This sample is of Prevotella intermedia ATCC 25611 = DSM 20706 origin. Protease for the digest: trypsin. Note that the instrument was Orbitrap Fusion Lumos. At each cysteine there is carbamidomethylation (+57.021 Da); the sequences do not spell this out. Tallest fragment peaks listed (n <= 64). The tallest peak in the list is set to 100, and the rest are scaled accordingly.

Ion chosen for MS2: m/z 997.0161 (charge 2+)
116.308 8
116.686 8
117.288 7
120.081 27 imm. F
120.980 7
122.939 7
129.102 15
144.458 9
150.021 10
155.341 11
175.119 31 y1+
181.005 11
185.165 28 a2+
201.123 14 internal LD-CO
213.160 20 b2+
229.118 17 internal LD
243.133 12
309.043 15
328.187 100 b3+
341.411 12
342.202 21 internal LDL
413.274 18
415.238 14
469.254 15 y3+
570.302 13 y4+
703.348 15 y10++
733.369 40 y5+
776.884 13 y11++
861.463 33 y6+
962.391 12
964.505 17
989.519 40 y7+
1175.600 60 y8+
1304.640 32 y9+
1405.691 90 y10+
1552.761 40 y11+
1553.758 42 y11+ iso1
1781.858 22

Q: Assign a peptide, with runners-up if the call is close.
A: VLDLFTEWQKYTFFR
Certainty: 99%

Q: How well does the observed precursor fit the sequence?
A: The mass error is +1.6 ppm, as the calculated m/z is 997.0145.

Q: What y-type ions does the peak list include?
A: y1, y3, y4, y5, y6, y7, y8, y9, y10 and y11.